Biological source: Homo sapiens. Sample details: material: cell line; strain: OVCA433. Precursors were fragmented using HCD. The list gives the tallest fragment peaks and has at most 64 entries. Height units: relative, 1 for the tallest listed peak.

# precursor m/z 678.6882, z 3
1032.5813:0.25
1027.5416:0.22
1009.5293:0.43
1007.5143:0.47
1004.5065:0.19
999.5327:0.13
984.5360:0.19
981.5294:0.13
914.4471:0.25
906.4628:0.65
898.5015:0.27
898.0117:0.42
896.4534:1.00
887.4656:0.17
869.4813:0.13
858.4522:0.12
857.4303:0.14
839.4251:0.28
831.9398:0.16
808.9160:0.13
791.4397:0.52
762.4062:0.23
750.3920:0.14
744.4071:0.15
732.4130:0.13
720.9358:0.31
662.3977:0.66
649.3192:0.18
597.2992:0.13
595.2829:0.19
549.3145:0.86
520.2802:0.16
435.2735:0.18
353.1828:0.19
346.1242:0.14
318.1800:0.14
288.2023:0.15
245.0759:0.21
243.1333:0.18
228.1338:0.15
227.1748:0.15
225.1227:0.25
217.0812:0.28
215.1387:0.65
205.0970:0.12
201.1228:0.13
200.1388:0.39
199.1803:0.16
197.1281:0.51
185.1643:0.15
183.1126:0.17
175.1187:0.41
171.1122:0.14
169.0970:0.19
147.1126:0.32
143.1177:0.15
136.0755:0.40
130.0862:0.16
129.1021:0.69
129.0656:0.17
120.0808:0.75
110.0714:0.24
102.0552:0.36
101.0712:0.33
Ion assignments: [(102.0552, "a1"), (120.0808, "imm F"), (143.1177, "int(GL-CO)"), (171.1122, "int(GL)"), (175.1187, "y1"), (200.1388, "int(IN-CO)"), (215.1387, "a2"), (217.0812, "int(ES)"), (225.1227, "b2-H2O"), (228.1338, "int(IN)"), (243.1333, "b2"), (245.0759, "int(DE)"), (288.2023, "y2"), (346.1242, "int(TDE)"), (435.2735, "y3"), (549.3145, "y4"), (597.2992, "b5-H2O"), (662.3977, "y5"), (791.4397, "y6"), (831.9398, "y14²⁺"), (839.4251, "b7-H2O"), (857.4303, "b7"), (887.4656, "y15-H2O²⁺"), (896.4534, "y15²⁺"), (906.4628, "y7"), (914.4471, "b8"), (1007.5143, "y8"), (1009.5293, "b9-H2O"), (1027.5416, "b9")]
Leading candidate: ELESRLEGLTDEINFLR (confidence 0.99)
Modifications: none | Calculated mass: 2033.0429 Da | Error: -0.1 ppm | Share of listed intensity explained: 57% | Backbone bonds with an ion: 12 of 16 | Taxon: Homo sapiens | Order taken from the database: E1-L2, S4-E7